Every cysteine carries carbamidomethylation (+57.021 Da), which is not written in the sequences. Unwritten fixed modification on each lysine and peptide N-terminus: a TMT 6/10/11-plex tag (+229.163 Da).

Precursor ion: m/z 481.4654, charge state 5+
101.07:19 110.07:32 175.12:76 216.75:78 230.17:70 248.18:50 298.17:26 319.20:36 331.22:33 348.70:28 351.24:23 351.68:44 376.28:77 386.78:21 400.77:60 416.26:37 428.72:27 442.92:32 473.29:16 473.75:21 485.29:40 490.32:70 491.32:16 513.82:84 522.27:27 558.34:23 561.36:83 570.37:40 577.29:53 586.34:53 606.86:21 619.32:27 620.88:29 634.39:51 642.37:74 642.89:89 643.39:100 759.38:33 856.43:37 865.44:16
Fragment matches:
y1: 376.28
y2: 490.32
y3: 561.36
b3++: 298.17
b4++: 348.70
b8+++: 442.92
b11++: 865.44
b11+++: 577.29
y2-NH3: 473.29
b11-H2O++: 856.43
imm Q: 101.07
imm H: 110.07
cleaved tag: 230.17
Peptide: IHDTTGKDCQDIANK (99%)
Precursor error: +3.1 ppm | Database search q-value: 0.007 | Organism: Rattus norvegicus | Residues the ladder does not order: I1-D3, T5-D8, C9-D11

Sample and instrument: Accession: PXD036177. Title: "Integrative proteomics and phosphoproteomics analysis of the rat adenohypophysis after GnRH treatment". Organism of origin: Rattus norvegicus. Experimental condition: material: adenohypophysis; multiplexed conditions: negative control and GnRH (gonadorelin) treated. Protein cleavage by trypsin. Setup: Q Exactive HF, HCD.